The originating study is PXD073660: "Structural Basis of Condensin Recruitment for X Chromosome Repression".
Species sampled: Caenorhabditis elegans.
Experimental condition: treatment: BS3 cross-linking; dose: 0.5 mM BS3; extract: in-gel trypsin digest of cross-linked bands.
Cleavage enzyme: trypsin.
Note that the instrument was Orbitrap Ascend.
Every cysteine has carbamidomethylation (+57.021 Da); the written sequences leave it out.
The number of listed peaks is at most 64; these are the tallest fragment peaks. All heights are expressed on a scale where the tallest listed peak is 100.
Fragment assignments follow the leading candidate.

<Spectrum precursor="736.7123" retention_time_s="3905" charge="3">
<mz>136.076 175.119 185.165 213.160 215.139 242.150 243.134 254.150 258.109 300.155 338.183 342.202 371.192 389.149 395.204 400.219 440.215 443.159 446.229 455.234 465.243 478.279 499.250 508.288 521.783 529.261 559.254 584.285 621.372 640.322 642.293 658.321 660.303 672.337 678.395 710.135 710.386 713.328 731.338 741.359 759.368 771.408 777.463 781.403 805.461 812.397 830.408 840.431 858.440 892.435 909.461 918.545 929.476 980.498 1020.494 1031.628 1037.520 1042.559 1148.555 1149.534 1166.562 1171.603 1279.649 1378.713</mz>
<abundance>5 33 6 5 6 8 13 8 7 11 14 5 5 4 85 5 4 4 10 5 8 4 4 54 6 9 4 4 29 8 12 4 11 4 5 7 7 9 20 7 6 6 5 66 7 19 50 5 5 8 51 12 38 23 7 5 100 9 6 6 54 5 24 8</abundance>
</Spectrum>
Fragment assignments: 136.076 [immonium Y], 175.119 [y1], 185.165 [internal-VL-28], 213.160 [internal-VL], 215.139 [internal-LE-28], 242.150 [internal-IQ], 243.134 [internal-LE], 254.150 [b3-18], 258.109 [internal-QE], 300.155 [internal-LEG], 338.183 [y2], 342.202 [internal-VLE], 371.192 [internal-IQE], 389.149 [internal-QEM], 395.204 [y3], 400.219 [b4], 455.234 [y7(2+)], 508.288 [y4], 529.261 [b5], 621.372 [y5], 640.322 [y11(2+)], 642.293 [b6-18], 660.303 [b6], 713.328 [b7-18], 731.338 [b7], 781.403 [y6], 812.397 [b8-18], 830.408 [b8], 840.431 [y15(2+)], 892.435 [y7-17], 909.461 [y7], 929.476 [b9], 980.498 [y8], 1020.494 [y9-17], 1037.520 [y9], 1042.559 [b10], 1148.555 [y10-18], 1149.534 [y10-17], 1166.562 [y10], 1171.603 [b11], 1279.649 [y11], 1378.713 [y12]
Sequence: ASIQEMAVVLEGAQCIIGYR
Assignment confidence: secure
Alternatives: n/a
Precursor error: +3.3 ppm
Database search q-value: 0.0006
Species: Caenorhabditis elegans
Order not shown by the fragments: A1-Q4